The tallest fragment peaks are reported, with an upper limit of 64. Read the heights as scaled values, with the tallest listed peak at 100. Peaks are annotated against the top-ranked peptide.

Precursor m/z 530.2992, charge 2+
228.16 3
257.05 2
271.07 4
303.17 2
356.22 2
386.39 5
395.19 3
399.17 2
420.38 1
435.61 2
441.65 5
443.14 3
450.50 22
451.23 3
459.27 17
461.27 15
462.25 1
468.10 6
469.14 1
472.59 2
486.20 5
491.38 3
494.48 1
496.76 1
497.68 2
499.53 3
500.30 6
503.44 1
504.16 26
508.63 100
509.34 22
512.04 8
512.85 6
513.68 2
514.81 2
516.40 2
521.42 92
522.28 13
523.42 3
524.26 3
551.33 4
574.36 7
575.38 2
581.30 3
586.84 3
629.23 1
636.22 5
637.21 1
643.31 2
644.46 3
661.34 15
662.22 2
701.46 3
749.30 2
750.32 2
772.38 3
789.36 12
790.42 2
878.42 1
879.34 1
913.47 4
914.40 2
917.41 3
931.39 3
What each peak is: 521.42 -> prec-H2O 2+ | 450.50 -> y(8)-H2O 2+ | 459.27 -> y(8) 2+ | 461.27 -> y(4) | 661.34 -> y(6) | 789.36 -> y(7) | 574.36 -> y(5) | 468.10 -> b(4)-H2O | 486.20 -> b(4) | 271.07 -> b(2) | 913.47 -> b(8) | 395.19 -> y(7) 2+ | 581.30 -> b(5)-H2O | 917.41 -> y(8) | 772.38 -> y(7)-NH3 | 399.17 -> b(3) | 790.42 -> y(7) M+1 | 643.31 -> y(6)-H2O | 575.38 -> y(5) M+1 | 662.22 -> y(6) M+1 | 914.40 -> b(8) M+1 | 303.17 -> y(2) | 462.25 -> y(4) M+1
Top candidate: (carb)-VQQSLGTRK
Est. probability: 90%
Lower-ranked matches: none found
Calculated mass: 1058.5833 Da
Share of listed intensity explained: 46%
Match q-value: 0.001
From protein: eIF5-mimic protein 1 (BZW2, Q9Y6E2)
Location: 248-256
Order not fixed by the main ion series: G6-T7

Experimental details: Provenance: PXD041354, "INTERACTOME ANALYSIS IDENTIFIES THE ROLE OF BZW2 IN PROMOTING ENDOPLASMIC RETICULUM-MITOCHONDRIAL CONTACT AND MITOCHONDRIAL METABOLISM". This one is from Homo sapiens. Recorded for this sample: strain: HEK293; material: cells; genotype: stable BZW2 expression; extract: anti-FLAG immunoprecipitation. The digest was prepared with trypsin. Instrument: Orbitrap Fusion; fragmentation: CID. Low-resolution MS/MS; allow 0.5 m/z on fragment masses.